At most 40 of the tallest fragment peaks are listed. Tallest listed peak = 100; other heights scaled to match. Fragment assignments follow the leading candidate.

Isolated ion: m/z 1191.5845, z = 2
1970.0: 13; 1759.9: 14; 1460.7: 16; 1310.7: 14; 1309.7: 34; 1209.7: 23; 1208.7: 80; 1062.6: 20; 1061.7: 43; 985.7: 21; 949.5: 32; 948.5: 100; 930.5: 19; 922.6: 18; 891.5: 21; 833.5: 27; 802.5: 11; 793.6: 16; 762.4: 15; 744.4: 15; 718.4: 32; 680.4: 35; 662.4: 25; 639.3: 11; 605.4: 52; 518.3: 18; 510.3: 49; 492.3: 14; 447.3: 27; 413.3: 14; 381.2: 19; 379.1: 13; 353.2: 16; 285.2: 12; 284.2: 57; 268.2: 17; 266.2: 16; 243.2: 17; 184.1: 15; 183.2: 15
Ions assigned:
  266.2 b3-H2O or y2-H2O
  284.2 y2 or b3
  413.3 b4
  447.3 y3
  492.3 b5-H2O
  510.3 b5
  518.3 y4
  605.4 y5
  662.4 b7-H2O
  680.4 b7
  718.4 y6
  793.6 b8
  833.5 y7
  922.6 b9
  930.5 y8-H2O
  948.5 y8
  949.5 y8 M+1
  985.7 y17++
  1061.7 y9
  1062.6 y9 M+1
  1208.7 y10
  1209.7 y10 M+1
  1309.7 y11
  1310.7 y11 M+1
  1460.7 y12
  1759.9 y15 or b16-H2O
  1970.0 y17
Likeliest peptide: GLLEPLGLEC[Trioxidation]TFIDDISAYHK - 0.90
Modifications: trioxidation on C10 | Intensity explained: 81% | Species: Homo sapiens | Neutral mass: 2381.154 Da | Residues the ladder does not order: G1-E4, L6-G7, Y19-K21

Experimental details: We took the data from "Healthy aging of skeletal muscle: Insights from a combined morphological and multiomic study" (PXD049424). The sample under study is from Homo sapiens. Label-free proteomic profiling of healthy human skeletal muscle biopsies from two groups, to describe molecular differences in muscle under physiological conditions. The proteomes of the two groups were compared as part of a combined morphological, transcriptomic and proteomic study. The sample: material: skeletal muscle biopsy; clinical group: healthy (no neuromuscular disorder); extract: whole tissue protein lysate, tryptic digest. The peptides come from proteins digested with trypsin. Instrument: Orbitrap Fusion Lumos (fragmentation by HCD). Fragment masses are of low resolution, good to about 0.5 m/z.